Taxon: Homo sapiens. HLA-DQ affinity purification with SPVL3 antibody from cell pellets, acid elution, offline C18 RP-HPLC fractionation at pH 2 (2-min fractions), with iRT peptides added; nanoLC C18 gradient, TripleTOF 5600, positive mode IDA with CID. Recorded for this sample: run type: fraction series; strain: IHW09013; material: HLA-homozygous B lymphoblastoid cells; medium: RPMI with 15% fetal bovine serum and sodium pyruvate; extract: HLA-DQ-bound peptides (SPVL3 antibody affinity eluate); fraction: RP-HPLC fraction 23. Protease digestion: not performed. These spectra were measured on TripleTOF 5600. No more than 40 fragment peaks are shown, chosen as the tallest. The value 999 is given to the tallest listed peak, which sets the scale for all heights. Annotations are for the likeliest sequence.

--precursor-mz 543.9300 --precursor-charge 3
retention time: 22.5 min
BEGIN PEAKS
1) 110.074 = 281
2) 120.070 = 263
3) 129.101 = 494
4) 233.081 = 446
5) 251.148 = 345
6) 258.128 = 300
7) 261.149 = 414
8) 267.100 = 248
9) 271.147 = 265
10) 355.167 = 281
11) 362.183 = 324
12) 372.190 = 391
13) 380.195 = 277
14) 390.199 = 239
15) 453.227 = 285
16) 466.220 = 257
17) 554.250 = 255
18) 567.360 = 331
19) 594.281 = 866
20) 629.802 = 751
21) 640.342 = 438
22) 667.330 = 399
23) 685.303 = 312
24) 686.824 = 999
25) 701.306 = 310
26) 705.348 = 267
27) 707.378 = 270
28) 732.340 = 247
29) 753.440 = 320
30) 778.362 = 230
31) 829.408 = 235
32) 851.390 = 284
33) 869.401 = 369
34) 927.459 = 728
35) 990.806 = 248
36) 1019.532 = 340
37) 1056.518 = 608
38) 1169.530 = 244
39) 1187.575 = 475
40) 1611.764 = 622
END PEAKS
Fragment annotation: {"390.199": "y3+", "640.342": "y5+", "753.440": "y6+", "1056.518": "y9+", "1187.575": "y10+", "594.281": "y10++", "629.802": "y11++", "686.824": "y12++", "372.190": "b4+", "1169.530": "y10-H2O+", "355.167": "b4-NH3+", "362.183": "int(HLE-H2O)", "380.195": "int(HLE)", "110.074": "immonium H"}
Possible peptides:
#1 SGLNAMECALHLEKN	0.99
PTMs: none
Elemental formula: C67H112N20O23S2
Theoretical neutral mass: 1628.7651 Da
Precursor mass error: +1.9 ppm
Explained intensity: 43%
Source protein: Ferritin heavy chain (FTH1, P02794)
Location: 96-110